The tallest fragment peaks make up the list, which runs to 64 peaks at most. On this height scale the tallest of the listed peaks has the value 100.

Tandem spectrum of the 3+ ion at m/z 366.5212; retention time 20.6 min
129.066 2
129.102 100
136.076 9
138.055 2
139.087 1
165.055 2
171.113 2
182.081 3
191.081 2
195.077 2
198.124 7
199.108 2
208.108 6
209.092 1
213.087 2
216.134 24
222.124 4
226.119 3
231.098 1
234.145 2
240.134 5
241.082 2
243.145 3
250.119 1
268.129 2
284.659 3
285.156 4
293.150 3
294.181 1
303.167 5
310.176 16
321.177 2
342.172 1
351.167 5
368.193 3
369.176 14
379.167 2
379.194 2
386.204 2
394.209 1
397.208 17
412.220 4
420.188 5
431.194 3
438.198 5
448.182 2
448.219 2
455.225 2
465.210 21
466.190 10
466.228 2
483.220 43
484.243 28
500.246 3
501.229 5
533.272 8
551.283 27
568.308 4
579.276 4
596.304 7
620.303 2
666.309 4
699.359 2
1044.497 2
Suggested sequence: EEKNISSKY
Assignment confidence: almost certain, 99%
Calculated mass: 1096.5401 Da
Explained intensity: 35%
Cleavages seen: 5 of 8
Residues the ladder does not order: E1-N4
Ions assigned: imm. Y = 136.076 | y1 = 182.081 | y3^2+ = 199.108 | a2 = 231.098 | b2-18 = 241.082 | internal-SSK-18 = 285.156 | y2-17 = 293.150 | internal-SSK = 303.167 | y2 = 310.176 | b6-18^2+ = 342.172 | b3-18 = 369.176 | y3-18 = 379.194 | y3 = 397.208 | y4-18 = 466.228 | b4-18 = 483.220 | y4 = 484.243 | b4 = 501.229 | b5-18 = 596.304

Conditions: Biological source: Homo sapiens. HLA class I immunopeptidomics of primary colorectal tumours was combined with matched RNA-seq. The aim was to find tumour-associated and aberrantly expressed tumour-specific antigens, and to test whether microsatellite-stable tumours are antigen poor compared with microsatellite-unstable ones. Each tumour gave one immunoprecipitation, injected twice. The sample: material: primary tumor tissue (rectum); clinical group: rectum adenocarcinoma; extract: HLA class I peptides (W6/32 immunoprecipitation). The experiment did not involve protease digestion of the sample. Spectrometer: Orbitrap Ascend.